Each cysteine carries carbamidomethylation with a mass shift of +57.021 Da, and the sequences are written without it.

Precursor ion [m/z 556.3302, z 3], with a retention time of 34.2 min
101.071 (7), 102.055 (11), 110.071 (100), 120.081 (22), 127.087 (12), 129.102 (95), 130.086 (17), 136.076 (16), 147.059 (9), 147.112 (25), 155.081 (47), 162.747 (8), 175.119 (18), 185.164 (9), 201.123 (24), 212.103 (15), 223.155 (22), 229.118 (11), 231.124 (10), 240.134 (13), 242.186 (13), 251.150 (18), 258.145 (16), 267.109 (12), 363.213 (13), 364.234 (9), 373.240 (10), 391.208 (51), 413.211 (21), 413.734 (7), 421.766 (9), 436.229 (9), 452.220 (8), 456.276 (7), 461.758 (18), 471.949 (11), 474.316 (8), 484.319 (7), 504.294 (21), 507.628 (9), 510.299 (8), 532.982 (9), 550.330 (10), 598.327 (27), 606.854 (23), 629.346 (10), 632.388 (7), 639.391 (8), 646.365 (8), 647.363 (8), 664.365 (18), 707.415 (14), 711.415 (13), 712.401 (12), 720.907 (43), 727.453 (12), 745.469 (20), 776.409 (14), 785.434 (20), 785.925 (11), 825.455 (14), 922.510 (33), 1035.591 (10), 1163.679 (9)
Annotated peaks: 110.07 is immonium H, 129.10 is y1-H2O, 391.21 is b4, 155.08 is b2, 922.51 is y8, 598.33 is y5, 147.11 is y1, 223.16 is internal HI-CO, 413.21 is y3, 504.29 is b5, 745.47 is b7, 251.15 is internal HI, 461.76 is y8++, 130.09 is y1-NH3, 258.15 is y2-H2O, 212.10 is internal PN, 707.42 is y12++, 825.46 is y7, 242.19 is internal IK, 363.21 is a4, 711.42 is y6, 267.11 is internal HE, 127.09 is a2, 727.45 is b7-H2O, 102.06 is immonium E, 471.95 is y12+++, 1035.59 is y9, 373.24 is b7++, 550.33 is prec-H2O+++, 364.23 is b7-H2O++, 421.77 is b8++, 1163.68 is y10, 647.36 is internal PNLGKH, 510.30 is internal PNLGK, 632.39 is b6
Match: (+26)-AGVHIKLPNLGKHEK
Probability: 90%
Mods: an acetaldehyde adduct on the N-terminus | Explained intensity: 66% | Bond coverage: 11 of 14 | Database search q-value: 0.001 | Observed mass: 1665.969 Da | Residues whose order the peaks leave open: A1-G2, G11-K12, H13-E14

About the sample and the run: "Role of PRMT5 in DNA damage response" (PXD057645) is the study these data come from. Taxon: Homo sapiens. Proteolysis was carried out with trypsin. Acquisition: HCD on Orbitrap Exploris 240.